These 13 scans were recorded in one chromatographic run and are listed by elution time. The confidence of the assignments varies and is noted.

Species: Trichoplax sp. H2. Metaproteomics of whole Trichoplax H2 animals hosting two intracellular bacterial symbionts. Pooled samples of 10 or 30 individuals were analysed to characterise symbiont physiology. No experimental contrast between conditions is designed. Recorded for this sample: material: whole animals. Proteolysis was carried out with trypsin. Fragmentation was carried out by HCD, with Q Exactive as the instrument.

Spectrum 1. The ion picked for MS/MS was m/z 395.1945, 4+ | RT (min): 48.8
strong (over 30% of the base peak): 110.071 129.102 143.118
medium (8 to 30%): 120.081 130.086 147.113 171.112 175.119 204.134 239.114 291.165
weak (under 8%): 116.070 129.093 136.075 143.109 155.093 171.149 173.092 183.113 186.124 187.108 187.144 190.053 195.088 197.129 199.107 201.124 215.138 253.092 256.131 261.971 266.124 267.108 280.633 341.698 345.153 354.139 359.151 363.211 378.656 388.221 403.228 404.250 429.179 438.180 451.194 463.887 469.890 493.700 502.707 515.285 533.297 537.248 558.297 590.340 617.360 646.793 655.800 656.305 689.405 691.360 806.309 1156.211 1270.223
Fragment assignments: 147.113 is y1; 204.134 is y2; 291.165 is y3; 404.250 is y4; 533.297 is y5; 691.360 is y7; 655.800 is y12^2+; 469.890 is y13^3+; 171.112 is b2; 129.102 is y1-18; 130.086 is y1-17; 186.124 is y2-18; 187.108 is y2-17; 515.285 is y5-18; 646.793 is y12-18^2+; 143.118 is a2; 183.113 is int(LS-18); 199.107 is int(PT); 201.124 is int(LS); 239.114 is int(TH); 253.092 is int(HN[Deamidated]); 267.108 is int(HE); 354.139 is int(THN[Deamidated]); 451.194 is int(PTHN[Deamidated]); 110.071 is immonium H
Sequences that fit:
#1 GIPTHN[Deamidated]HEGTELSGK (prob. 90%)

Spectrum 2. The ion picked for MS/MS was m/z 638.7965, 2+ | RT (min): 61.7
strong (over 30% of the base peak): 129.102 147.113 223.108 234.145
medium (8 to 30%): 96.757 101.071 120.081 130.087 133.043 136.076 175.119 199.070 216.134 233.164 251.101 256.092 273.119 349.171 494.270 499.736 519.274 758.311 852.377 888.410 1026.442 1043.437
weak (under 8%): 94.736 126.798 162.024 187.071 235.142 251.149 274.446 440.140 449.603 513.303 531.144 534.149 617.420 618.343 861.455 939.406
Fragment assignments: 147.113 is y1; 234.145 is y2; 349.171 is y3; 519.274 is y5; 618.343 is y6; 861.455 is y8; 199.070 is b2; 256.092 is b3; 531.144 is b5; 758.311 is b7; 1043.437 is b10; 129.102 is y1-18; 130.087 is y1-17; 216.134 is y2-18; 133.043 is immonium C(cam)
Sequences that fit:
#1 TN[Ammonia-loss]GC[Carbamidomethyl]DKVGIDSK (prob. 75%)

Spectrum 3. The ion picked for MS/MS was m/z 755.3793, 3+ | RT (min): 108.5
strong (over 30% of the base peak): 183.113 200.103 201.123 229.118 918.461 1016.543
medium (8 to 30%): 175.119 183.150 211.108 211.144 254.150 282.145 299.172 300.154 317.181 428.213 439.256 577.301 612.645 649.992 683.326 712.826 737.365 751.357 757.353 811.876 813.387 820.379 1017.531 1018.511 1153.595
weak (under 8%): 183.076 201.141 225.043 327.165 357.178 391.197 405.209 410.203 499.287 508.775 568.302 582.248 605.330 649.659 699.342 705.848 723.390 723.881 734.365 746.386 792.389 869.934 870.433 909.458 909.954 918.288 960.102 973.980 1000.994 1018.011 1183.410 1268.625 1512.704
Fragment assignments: 175.119 is y1; 405.209 is y3; 605.330 is y5; 734.365 is y6; 1016.543 is y9; 508.775 is y9^2+; 1153.595 is y10; 577.301 is y10^2+; 1268.625 is y11; 699.342 is y12^2+; 1512.704 is y13; 813.387 is y14^2+; 869.934 is y15^2+; 918.461 is y16^2+; 1018.011 is y18^2+; 229.118 is b2; 300.154 is b3; 428.213 is b4; 568.302 is y10-18^2+; 909.458 is y16-18^2+; 909.954 is y16-17^2+; 973.980 is y17-17^2+; 211.108 is b2-18; 282.145 is b3-18; 410.203 is b4-18; 201.123 is a2; 183.150 is int(PL-28); 200.103 is int(AQ); 211.144 is int(PL); 299.172 is int(VAQ); 439.256 is int(PLID); 683.326 is int(PLIDED); 870.433 is y15^2+ isotope; 1018.511 is y18^2+ isotope
Sequences that fit:
#1 EVAQPLIDEDHPGKETVTER picked at isotope +1 (prob. 99%)

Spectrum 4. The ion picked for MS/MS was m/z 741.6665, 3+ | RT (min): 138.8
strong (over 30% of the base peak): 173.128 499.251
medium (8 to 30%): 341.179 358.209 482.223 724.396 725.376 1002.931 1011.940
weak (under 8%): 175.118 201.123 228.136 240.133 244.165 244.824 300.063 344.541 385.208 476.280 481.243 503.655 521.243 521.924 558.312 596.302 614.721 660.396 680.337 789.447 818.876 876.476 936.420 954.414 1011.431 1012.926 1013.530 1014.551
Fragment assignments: 175.118 is y1; 476.280 is y4; 660.396 is y6; 789.447 is y7; 876.476 is y8; 1013.530 is y9; 680.337 is y12^2+; 954.414 is y17^2+; 1011.431 is y18^2+; 201.123 is b2; 1002.931 is y18-17^2+; 173.128 is a2; 1011.940 is y18^2+ isotope
Sequences that fit:
#1 SINGTN[Deamidated]C[Carbamidomethyl]DNMTHSEALSTIR picked at isotope +1 (prob. 45%)
#2 SIN[Deamidated]GTNC[Carbamidomethyl]DNMTHSEALSTIR picked at isotope +1 (prob. 35%)
#3 SINGTNC[Carbamidomethyl]DN[Deamidated]MTHSEALSTIR picked at isotope +1 (prob. 10%)

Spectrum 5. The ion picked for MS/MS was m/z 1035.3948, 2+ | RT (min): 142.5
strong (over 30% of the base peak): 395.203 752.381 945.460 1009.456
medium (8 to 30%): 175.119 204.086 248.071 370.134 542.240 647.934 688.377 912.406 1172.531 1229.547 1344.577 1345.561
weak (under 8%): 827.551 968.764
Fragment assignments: 175.119 is y1; 395.203 is y3; 542.240 is y4; 752.381 is y6; 912.406 is y7; 1009.456 is y8; 1172.531 is y9; 1229.547 is y10; 1344.577 is y11; 688.377 is y6-64; 945.460 is y8-64; 248.071 is int(SC[Carbamidomethyl])
Sequences that fit:
#1 SGSC[Carbamidomethyl]SSC[Carbamidomethyl]N[Deamidated]GYPC[Carbamidomethyl]PIM[Oxidation]GYR (prob. 90%)

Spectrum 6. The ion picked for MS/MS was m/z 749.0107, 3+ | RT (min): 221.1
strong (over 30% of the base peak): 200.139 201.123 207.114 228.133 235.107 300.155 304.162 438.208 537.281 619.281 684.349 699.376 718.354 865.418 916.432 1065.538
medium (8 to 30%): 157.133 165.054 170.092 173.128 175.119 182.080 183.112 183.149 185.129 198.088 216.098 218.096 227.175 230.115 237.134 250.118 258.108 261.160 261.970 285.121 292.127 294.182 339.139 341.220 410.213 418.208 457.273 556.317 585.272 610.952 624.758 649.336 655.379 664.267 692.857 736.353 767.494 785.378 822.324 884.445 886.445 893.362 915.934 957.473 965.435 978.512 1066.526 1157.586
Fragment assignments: 182.080 is y1; 418.208 is y3; 619.281 is y5; 718.354 is y6; 865.418 is y7; 978.512 is y8; 1065.538 is y9; 235.107 is b2; 292.127 is b3; 664.267 is b7; 822.324 is b9; 893.362 is b10; 207.114 is a2; 230.115 is int(SAA); 258.108 is int(AGE); 339.139 is int(SNH); 438.208 is int(VSNH)
Sequences that fit:
#1 YAGEGADSAAASQSLFVSNHVY picked at isotope +1 (prob. 98%)

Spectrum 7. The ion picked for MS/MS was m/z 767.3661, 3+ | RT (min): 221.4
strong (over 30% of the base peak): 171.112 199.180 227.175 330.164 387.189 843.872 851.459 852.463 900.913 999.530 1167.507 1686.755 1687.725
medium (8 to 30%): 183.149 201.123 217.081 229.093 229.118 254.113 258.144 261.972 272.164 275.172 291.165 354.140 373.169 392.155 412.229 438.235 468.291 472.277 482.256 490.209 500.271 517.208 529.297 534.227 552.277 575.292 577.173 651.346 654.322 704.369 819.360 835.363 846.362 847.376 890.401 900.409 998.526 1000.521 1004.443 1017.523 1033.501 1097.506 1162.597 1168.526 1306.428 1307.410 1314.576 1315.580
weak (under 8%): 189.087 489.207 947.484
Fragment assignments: 275.172 is y2; 412.229 is y3; 575.292 is y4; 819.360 is y6; 890.401 is y7; 1004.443 is y8; 1167.507 is y9; 1314.576 is y10; 1686.755 is y14; 843.872 is y14^2+; 900.409 is y15^2+; 171.112 is b2; 272.164 is b3; 387.189 is b4; 500.271 is b5; 258.144 is y2-17; 835.363 is y14-17^2+; 482.256 is b5-18; 472.277 is a5; 330.164 is int(TDI); 373.169 is int(PSST); 900.913 is y15^2+ isotope; 1315.580 is y10 isotope
Sequences that fit:
#1 AVTDIIPSSTFYNAEDYHQK picked at isotope +1 (prob. 99%)

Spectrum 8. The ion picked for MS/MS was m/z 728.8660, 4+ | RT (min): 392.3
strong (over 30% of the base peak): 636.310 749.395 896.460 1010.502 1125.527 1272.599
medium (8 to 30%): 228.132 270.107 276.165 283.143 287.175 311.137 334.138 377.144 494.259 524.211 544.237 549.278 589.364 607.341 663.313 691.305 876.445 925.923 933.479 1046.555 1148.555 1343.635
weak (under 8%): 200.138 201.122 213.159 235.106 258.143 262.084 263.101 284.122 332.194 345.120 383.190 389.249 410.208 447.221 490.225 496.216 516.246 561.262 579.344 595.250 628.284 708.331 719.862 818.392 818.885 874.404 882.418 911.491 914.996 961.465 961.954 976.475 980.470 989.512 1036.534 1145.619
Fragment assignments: 1148.555 is y10; 818.392 is y14^2+; 882.418 is y15^2+; 925.923 is y16^2+; 961.465 is y17^2+; 494.259 is b5; 607.341 is b6; 876.445 is b9; 989.512 is b10; 258.143 is y2-18; 579.344 is a6
Sequences that fit:
#1 LPPDALPGDLASQDC[Carbamidomethyl]VLGLEWSGKDEK picked at isotope +2 (prob. 90%)

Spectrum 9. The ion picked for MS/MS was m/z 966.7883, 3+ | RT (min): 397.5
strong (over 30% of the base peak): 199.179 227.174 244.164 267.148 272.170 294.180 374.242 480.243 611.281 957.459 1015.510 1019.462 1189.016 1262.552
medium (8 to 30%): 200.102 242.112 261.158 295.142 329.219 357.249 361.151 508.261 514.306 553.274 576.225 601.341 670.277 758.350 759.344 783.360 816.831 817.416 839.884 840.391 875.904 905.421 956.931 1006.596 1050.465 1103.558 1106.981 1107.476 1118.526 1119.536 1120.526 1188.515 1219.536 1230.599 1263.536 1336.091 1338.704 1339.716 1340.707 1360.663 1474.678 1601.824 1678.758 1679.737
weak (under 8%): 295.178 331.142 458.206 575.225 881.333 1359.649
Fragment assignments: 272.170 is y2; 514.306 is y5; 601.341 is y6; 817.416 is y8; 1015.510 is y10; 508.261 is y10^2+; 1230.599 is y12; 1359.649 is y13; 1474.678 is y14; 1678.758 is y16; 839.884 is y16^2+; 956.931 is y18^2+; 1106.981 is y21^2+; 1188.515 is y22^2+; 227.174 is b2; 374.242 is b3; 199.179 is a2; 458.206 is int(FFY); 840.391 is y16^2+ isotope; 1107.476 is y21^2+ isotope; 1189.016 is y22^2+ isotope; 1360.663 is y13 isotope
Sequences that fit:
#1 LLFFYNGEYAGFDESQPTSESGGKPR picked at isotope +2 (prob. 65%)
#2 LLFFYN[Deamidated]GEYAGFDESQPTSESGGKPR picked at isotope +1 (prob. 35%)

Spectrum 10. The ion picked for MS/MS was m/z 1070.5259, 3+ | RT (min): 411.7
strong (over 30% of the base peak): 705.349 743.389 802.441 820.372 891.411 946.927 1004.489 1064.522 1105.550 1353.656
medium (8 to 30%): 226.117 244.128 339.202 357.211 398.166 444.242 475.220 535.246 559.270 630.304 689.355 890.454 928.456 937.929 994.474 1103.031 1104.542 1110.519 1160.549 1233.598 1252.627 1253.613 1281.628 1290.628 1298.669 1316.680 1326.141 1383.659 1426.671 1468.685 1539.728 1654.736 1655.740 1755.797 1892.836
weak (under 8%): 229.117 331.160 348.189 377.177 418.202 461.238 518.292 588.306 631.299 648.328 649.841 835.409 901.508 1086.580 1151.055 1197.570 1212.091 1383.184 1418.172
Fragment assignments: 377.177 is y3; 535.246 is y5; 648.328 is y6; 705.349 is y7; 820.372 is y8; 891.411 is y9; 1004.489 is y10; 1105.550 is y11; 1252.627 is y12; 1353.656 is y13; 1468.685 is y14; 1539.728 is y15; 1654.736 is y16; 1755.797 is y17; 1892.836 is y18; 946.927 is y18^2+; 1110.519 is y21^2+; 1233.598 is y23^2+; 1426.671 is y27^2+; 229.117 is b2; 357.211 is b3; 444.242 is b4; 559.270 is b5; 630.304 is b6; 743.389 is b7; 890.454 is b8; 1104.542 is b10; 835.409 is b15^2+; 928.456 is b17^2+; 1103.031 is b20^2+; 631.299 is y6-17; 937.929 is y18-18^2+; 994.474 is y19-18^2+; 1281.628 is y24-17^2+; 1418.172 is y27-17^2+; 339.202 is b3-18; 649.841 is b12-18^2+; 1151.055 is b21-17^2+; 1064.522 is prec-17^3+; 244.128 is int(DK); 331.160 is int(DKS); 461.238 is int(FVDV); 1655.740 is y16 isotope
Sequences that fit:
#1 LDKSDALFVDVIHTDADTFTLADGLGTSDR picked at isotope +1 (prob. 99%)

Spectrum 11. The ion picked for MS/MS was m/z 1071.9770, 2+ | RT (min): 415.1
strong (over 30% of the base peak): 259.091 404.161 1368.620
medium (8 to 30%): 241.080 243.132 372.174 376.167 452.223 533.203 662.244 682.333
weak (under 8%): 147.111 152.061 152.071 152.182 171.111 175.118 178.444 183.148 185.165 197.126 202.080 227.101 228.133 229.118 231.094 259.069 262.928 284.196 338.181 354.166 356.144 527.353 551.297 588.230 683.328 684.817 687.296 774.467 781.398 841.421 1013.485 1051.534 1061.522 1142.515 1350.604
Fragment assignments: 175.118 is y1; 338.181 is y2; 452.223 is y3; 682.333 is y5; 781.398 is y6; 1013.485 is y8; 1368.620 is y11; 684.817 is y11^2+; 404.161 is b3; 533.203 is b4; 662.244 is b5; 1350.604 is y11-18; 376.167 is a3; 227.101 is int(PE); 231.094 is int(ET); 241.080 is int(EE-18); 243.132 is int(IE); 259.091 is int(EE); 354.166 is int(IEE-18); 356.144 is int(PEE); 372.174 is int(IEE); 588.230 is int(PEETM); 687.296 is int(PEETMV)
Sequences that fit:
#1 C[Pyro-carbamidomethyl]FIEEIPEETMVMVNYR (prob. 70%)

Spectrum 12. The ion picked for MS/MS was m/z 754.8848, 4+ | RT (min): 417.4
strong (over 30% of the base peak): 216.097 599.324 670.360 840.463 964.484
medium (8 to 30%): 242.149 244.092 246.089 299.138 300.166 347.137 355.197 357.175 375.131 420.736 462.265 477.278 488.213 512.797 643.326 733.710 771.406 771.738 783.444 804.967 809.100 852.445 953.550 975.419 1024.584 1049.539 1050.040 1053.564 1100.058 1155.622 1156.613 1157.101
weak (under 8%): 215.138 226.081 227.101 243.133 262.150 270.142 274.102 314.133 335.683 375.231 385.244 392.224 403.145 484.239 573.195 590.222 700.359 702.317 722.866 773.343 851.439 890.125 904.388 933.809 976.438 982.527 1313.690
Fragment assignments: 262.150 is y2; 375.231 is y3; 462.265 is y4; 599.324 is y5; 300.166 is y5^2+; 670.360 is y6; 335.683 is y6^2+; 783.444 is y7; 392.224 is y7^2+; 840.463 is y8; 420.736 is y8^2+; 953.550 is y9; 477.278 is y9^2+; 1024.584 is y10; 512.797 is y10^2+; 1155.622 is y11; 1313.690 is y13; 722.866 is y14^2+; 851.439 is y16^2+; 964.484 is y18^2+; 643.326 is y18^3+; 1049.539 is y20^2+; 1100.058 is y21^2+; 733.710 is y21^3+; 1156.613 is y22^2+; 771.406 is y22^3+; 809.100 is y23^3+; 890.125 is y25^3+; 933.809 is y26^3+; 216.097 is b2; 347.137 is b3; 590.222 is b5; 573.195 is b5-17; 215.138 is int(IT); 226.081 is int(NE-18); 227.101 is int(PE); 242.149 is int(ALG); 243.133 is int(EL); 244.092 is int(NE); 246.089 is int(MN); 355.197 is int(PEK); 357.175 is int(NEL); 375.131 is int(MNE); 385.244 is int(LITG); 484.239 is int(PEKE); 488.213 is int(MNEL); 771.738 is y22^3+ isotope; 1050.040 is y20^2+ isotope
Sequences that fit:
#1 SQMNELITGLPEKEMSAMALGLAHSLSR picked at isotope +2 (prob. 99%)

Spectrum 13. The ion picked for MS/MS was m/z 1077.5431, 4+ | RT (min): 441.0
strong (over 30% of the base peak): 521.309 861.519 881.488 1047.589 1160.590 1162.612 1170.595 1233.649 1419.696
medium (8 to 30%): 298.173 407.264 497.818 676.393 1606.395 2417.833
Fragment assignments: 407.264 is y3; 521.309 is y4; 861.519 is y7; 1047.589 is y9; 1162.612 is y10; 1233.649 is y11
Sequences that fit:
#1 DYPTVIEELVLVEESDQITHFLSLDDAADGENILNIFK picked at isotope +2 (prob. 60%)